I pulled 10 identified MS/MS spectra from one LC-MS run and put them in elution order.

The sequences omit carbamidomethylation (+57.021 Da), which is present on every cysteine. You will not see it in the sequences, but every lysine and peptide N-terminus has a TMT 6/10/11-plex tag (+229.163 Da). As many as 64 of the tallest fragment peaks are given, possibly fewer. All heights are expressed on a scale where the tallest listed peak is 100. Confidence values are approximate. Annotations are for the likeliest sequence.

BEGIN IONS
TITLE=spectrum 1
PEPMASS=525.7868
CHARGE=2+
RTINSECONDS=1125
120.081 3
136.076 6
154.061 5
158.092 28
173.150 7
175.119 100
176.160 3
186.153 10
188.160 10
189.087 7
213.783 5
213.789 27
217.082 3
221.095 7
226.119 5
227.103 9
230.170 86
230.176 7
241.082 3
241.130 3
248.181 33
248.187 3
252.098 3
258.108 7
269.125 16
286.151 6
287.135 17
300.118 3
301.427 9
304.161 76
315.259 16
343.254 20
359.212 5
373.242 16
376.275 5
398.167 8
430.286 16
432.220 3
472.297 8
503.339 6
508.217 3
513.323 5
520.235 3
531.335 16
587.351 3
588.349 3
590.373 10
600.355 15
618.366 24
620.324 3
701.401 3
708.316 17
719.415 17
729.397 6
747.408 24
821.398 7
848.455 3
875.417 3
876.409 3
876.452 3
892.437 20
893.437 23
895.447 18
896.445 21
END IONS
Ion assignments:
y1: 175.119
y2: 304.161
y4: 520.235
y6: 708.316
b1: 343.254
b2: 430.286
b3: 531.335
b4: 618.366
b5: 747.408
b6: 876.452
y1-NH3: 158.092
y2-H2O: 286.151
y2-NH3: 287.135
b3-H2O: 513.323
b4-H2O: 600.355
b5-H2O: 729.397
a1: 315.259
a3: 503.339
a4: 590.373
a5: 719.415
a6: 848.455
int(ST): 189.087
int(SE): 217.082
whole tag: 230.170
Potential peptides:
- LSTSEER, 99%
Modifications: only the fixed ones; From protein: E3 ubiquitin-protein ligase HUWE1 (Huwe1, Q7TMY8); Stretches of unproven order: none

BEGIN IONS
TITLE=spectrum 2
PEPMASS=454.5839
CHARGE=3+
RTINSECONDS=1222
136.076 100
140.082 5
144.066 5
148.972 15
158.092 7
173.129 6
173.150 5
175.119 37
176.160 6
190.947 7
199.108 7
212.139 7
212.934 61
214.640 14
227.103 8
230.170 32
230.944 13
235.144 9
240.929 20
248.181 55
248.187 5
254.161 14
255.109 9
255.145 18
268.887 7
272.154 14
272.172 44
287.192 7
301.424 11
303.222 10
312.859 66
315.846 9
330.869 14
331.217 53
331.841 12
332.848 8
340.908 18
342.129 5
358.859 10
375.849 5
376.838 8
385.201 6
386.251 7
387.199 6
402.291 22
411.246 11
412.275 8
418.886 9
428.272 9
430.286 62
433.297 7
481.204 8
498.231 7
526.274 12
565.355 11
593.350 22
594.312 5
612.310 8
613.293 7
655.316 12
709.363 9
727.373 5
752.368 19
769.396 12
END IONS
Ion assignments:
y1: 175.119
y2: 272.172
y3: 428.272
y3^2: 214.640
y4^2: 272.154
y6: 769.396
y6^2: 385.201
b1: 331.217
b2: 430.286
b3: 593.350
b8^2: 594.312
y1-NH3: 158.092
y2-H2O: 254.161
y2-NH3: 255.145
y3-NH3: 411.246
y4-NH3: 526.274
y5-NH3: 655.316
y6-NH3: 752.368
b2-H2O: 412.275
a1: 303.222
a2: 402.291
a3: 565.355
int(PE-CO): 199.108
int(PE): 227.103
int(PED): 342.129
int(PEDR): 498.231
Y immonium: 136.076
whole tag: 230.170
Potential peptides:
- TVYPEDRPR, 99%
Modifications: only the fixed ones; From protein: Arginine/serine-rich protein 1 (Rsrp1, Q3UC65); Stretches of unproven order: P4-E5

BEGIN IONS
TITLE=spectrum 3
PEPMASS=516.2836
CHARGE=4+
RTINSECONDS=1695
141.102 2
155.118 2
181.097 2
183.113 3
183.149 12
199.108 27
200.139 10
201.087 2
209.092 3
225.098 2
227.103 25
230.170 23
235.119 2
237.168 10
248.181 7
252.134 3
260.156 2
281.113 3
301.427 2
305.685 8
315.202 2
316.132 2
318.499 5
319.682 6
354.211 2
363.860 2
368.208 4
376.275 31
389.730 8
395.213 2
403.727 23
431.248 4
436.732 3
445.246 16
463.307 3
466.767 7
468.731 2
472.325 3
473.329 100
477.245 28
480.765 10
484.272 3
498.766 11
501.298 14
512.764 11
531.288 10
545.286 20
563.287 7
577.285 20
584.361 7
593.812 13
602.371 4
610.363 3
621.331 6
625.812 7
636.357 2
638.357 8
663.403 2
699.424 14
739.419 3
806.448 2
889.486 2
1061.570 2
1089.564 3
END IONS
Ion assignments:
y1: 376.275
y2: 473.329
y2^2: 237.168
y3: 602.371
y4: 699.424
b2: 501.298
b3: 638.357
b3^2: 319.682
b4^2: 368.208
b5: 806.448
b5^2: 403.727
b6^2: 477.245
b6^3: 318.499
b7^2: 512.764
b8^2: 577.285
b9^2: 625.812
y3-H2O: 584.361
b2-NH3: 484.272
b3-NH3: 621.331
b5-NH3^2: 395.213
b6-CH4SO: 889.486
b6-NH3^2: 468.731
b8-CH4SO: 1089.564
a3: 610.363
int(EP-CO): 199.108
int(AE): 201.087
int(EP-H2O): 209.092
int(EP): 227.103
int(HP): 235.119
int(PAM(+15.99)): 316.132
whole tag: 230.170
Potential peptides:
- RDHPAM(+15.99)AEPLPEPK, 99%
Modifications: oxidation on M6; From protein: Ras/Rap GTPase-activating protein SynGAP (Syngap1, F6SEU4); Stretches of unproven order: R1-D2

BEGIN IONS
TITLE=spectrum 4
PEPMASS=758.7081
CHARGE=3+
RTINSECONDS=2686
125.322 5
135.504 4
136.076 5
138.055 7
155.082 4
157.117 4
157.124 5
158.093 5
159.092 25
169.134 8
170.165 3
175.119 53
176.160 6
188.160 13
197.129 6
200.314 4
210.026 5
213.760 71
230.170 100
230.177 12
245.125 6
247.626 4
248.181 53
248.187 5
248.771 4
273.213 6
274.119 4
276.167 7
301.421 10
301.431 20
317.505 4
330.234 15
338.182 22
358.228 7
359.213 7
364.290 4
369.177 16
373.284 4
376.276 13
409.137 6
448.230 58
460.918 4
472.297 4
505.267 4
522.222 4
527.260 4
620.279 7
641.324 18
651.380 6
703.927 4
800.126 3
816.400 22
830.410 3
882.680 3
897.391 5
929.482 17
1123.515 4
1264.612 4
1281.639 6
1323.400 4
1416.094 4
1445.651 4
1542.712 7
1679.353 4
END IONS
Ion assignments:
y1: 175.119
y3: 448.230
y5: 620.279
y7: 816.400
y8: 929.482
y15: 1542.712
b1: 358.228
b2: 505.267
y1-NH3: 158.093
y2-NH3: 245.125
b11-CH4SO: 1281.639
a1: 330.234
int(PVGD): 369.177
W immonium: 159.092
whole tag: 230.170
Potential peptides:
- QM(+15.99)ARPGGEGTDLPVGDWSR, 99%
Modifications: oxidation on M2; From protein: Laminin subunit alpha-3 (Lama3, Q61789); Stretches of unproven order: A3-R4, P5-D11, P13-V14, G15-D16, W17-S18

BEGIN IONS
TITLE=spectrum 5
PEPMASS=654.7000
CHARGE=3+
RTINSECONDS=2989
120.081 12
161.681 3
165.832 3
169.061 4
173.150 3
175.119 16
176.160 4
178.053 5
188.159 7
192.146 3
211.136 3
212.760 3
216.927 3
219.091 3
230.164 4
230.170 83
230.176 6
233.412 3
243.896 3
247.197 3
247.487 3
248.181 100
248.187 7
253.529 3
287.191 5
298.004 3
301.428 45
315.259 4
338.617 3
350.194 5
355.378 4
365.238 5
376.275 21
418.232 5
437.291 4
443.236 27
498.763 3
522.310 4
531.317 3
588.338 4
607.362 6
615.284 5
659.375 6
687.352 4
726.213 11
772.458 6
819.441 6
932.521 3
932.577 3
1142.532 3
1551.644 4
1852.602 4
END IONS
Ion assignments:
y1: 376.275
y4: 607.362
y6: 819.441
b1: 287.191
b2: 418.232
b3: 531.317
b4: 588.338
b5: 659.375
b6: 772.458
whole tag: 230.170
Potential peptides:
- GMLGALTNRPDSSGK, 90%
Modifications: only the fixed ones; From protein: Protein FAM219B (Fam219b, Q14DQ1); Stretches of unproven order: T7-R9, P10-D11, S12-G14

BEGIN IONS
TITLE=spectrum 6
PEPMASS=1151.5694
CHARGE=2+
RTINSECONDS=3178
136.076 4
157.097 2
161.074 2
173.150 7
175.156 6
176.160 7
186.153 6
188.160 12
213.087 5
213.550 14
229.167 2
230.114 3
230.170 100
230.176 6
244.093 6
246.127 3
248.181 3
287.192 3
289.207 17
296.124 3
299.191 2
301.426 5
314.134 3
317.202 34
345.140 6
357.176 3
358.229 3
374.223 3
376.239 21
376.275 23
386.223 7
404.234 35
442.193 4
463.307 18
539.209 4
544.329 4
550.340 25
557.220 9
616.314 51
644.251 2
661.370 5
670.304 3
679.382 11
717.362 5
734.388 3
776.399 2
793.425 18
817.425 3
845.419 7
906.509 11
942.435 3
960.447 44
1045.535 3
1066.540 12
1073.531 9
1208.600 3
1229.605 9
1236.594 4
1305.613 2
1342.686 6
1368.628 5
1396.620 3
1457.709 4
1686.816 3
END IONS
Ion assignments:
y1: 376.275
y2: 463.307
y3: 550.340
y4: 679.382
y5: 793.425
y6: 906.509
y7: 1066.540
y8: 1229.605
y9: 1342.686
y10: 1457.709
y12: 1686.816
b1: 317.202
b2: 404.234
b4: 616.314
b5: 717.362
b6: 845.419
b7: 960.447
b8: 1073.531
b9: 1236.594
b10: 1396.620
y4-H2O: 661.370
y5-NH3: 776.399
b2-H2O: 386.223
b7-H2O: 942.435
a1: 289.207
a2: 376.239
a6: 817.425
a8: 1045.535
a9: 1208.600
a10: 1368.628
int(PD): 213.087
int(TQ): 230.114
int(QD): 244.093
int(PDT-H2O): 296.124
int(PDT): 314.134
int(DTQ): 345.140
int(QDL): 357.176
int(PDTQ): 442.193
int(PDTQD): 557.220
int(PDTQDL): 670.304
Y immonium: 136.076
whole tag: 230.170
Potential peptides:
- SSPDTQDLYCLNESSK, 99%
Modifications: only the fixed ones; From protein: BDNF/NT-3 growth factors receptor (Ntrk2, P15209); Stretches of unproven order: P3-D4

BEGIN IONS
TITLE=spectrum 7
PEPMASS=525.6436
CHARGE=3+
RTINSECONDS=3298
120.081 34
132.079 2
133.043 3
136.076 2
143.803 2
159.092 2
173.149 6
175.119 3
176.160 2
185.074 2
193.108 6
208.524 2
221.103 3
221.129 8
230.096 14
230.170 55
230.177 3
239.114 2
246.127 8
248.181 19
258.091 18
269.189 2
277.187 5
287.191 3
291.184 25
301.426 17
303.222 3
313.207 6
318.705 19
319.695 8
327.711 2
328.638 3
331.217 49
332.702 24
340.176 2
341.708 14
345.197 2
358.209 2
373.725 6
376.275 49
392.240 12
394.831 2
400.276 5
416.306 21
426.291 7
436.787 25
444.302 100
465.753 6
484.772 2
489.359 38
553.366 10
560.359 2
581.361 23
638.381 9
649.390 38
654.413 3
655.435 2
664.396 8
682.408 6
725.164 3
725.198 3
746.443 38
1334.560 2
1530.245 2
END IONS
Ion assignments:
y1: 376.275
y2: 489.359
y3: 649.390
y4: 746.443
y4^2: 373.725
b1: 331.217
b2: 444.302
b3: 581.361
b3^2: 291.184
b4: 682.408
b4^2: 341.708
b2-H2O: 426.291
b4-H2O: 664.396
b4-H2O^2: 332.702
a1: 303.222
a2: 416.306
a3: 553.366
a4: 654.413
int(HT-H2O): 221.103
int(PC-CO): 230.096
int(HT): 239.114
int(PC): 258.091
F immonium: 120.081
C(cam) immonium: 133.043
whole tag: 230.170
Potential peptides:
- TIHTFPCLK, 99%
Modifications: only the fixed ones; From protein: Cerebellar degeneration-related protein 2-like (Cdr2l, A2A6T1); Stretches of unproven order: none

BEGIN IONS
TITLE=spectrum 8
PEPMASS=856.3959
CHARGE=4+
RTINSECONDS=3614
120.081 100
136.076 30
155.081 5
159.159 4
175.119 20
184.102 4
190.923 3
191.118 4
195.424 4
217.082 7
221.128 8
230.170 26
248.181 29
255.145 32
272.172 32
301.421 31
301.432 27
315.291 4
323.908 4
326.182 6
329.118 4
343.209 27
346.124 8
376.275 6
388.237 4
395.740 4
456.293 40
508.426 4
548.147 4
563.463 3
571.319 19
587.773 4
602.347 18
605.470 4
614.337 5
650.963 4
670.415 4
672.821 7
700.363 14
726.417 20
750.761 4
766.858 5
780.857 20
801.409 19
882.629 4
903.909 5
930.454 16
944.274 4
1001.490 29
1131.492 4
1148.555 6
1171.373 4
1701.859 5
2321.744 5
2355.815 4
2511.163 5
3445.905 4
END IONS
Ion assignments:
y1: 175.119
y2: 272.172
y3: 343.209
y4: 456.293
y5: 571.319
y6: 700.363
y7: 801.409
y8: 930.454
y9: 1001.490
y10: 1148.555
b3: 602.347
b10^2: 672.821
b12^2: 780.857
y2-NH3: 255.145
y3-NH3: 326.182
b14-H2O^2: 903.909
int(TD): 217.082
int(ESE): 346.124
F immonium: 120.081
Y immonium: 136.076
whole tag: 230.170
Potential peptides:
- RTDSTHSSNESEYTFSSEFAETEDIAPR, 90%
Modifications: only the fixed ones; From protein: Unconventional myosin-Va (Myo5a, Q99104); Stretches of unproven order: R1-D3, S4-E10, S11-E12, Y13-E18

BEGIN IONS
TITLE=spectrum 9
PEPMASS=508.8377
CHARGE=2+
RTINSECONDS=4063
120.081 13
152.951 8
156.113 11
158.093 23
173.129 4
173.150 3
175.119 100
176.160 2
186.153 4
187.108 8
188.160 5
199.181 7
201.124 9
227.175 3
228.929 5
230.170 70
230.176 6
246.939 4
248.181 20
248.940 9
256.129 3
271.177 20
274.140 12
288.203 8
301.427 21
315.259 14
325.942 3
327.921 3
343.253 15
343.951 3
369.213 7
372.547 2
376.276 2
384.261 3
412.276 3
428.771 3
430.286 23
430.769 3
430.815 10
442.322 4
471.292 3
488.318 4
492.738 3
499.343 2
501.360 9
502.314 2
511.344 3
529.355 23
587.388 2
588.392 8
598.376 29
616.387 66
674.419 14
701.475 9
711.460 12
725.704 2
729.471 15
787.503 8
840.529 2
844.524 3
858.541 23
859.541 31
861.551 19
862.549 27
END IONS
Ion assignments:
y1: 175.119
y2: 288.203
y4: 488.318
y5: 587.388
y6: 674.419
b1: 343.253
b2: 430.286
b3: 529.355
b4: 616.387
b5: 729.471
y1-NH3: 158.093
y2-NH3: 271.177
y3-NH3: 384.261
y4-NH3: 471.292
b2-H2O: 412.276
b3-H2O: 511.344
b4-H2O: 598.376
b5-H2O: 711.460
a1: 315.259
a3: 501.360
a4: 588.392
a5: 701.475
int(SL-CO): 173.129
int(SV): 187.108
int(LL-CO): 199.181
int(SL): 201.124
int(LL): 227.175
int(SVS-H2O): 256.129
int(SVS): 274.140
whole tag: 230.170
Potential peptides:
- LSVSLLR, 95%
Modifications: only the fixed ones; Stretches of unproven order: none

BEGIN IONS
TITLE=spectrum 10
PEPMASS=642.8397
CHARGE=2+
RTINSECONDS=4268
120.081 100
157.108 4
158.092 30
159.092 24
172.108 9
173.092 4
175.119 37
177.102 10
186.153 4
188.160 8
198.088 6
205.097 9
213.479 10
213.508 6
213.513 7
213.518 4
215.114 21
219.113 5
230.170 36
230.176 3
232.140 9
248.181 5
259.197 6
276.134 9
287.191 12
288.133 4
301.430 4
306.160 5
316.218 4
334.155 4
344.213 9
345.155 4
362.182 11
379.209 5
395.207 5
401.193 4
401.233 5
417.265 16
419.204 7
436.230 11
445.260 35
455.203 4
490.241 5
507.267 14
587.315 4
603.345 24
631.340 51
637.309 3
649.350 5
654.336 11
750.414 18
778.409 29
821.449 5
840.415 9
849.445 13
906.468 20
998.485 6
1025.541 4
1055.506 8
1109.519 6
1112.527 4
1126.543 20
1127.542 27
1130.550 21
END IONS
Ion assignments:
y1: 175.119
y2: 232.140
y3: 379.209
y4: 436.230
y5: 507.267
y6: 654.336
y7: 840.415
y9: 998.485
b1: 287.191
b2: 344.213
b3: 445.260
b4: 631.340
b5: 778.409
b6: 849.445
b7: 906.468
y1-H2O: 157.108
y1-NH3: 158.092
y2-NH3: 215.114
y3-NH3: 362.182
y4-NH3: 419.204
y5-NH3: 490.241
y6-NH3: 637.309
a1: 259.197
a2: 316.218
a3: 417.265
a4: 603.345
a5: 750.414
a6: 821.449
int(GF-CO): 177.102
int(GF): 205.097
int(FA): 219.113
int(FAG): 276.134
int(TW): 288.133
int(WF-CO): 306.160
int(WF): 334.155
int(GTW): 345.155
F immonium: 120.081
W immonium: 159.092
whole tag: 230.170
Potential peptides:
- GGTWFAGFGR, 99%
Modifications: only the fixed ones; From protein: NADH dehydrogenase [ubiquinone] flavoprotein 1, mitochondrial (Ndufv1, Q91YT0); Stretches of unproven order: none

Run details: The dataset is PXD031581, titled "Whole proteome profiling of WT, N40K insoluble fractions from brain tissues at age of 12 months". Organism(s): Mus musculus. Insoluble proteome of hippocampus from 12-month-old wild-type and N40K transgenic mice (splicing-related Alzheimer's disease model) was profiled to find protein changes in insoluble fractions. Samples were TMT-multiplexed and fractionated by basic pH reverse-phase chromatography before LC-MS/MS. Recorded for this sample: run type: fraction series; material: hippocampus; time: 12 months of age; extract: RIPA-insoluble fraction (8 M urea, 2% SDS); tmt mix: wild type and N40K transgenic; fraction: 30. Proteins were subjected to digestion with trypsin. MS2 spectra: HCD, acquired on Q Exactive HF.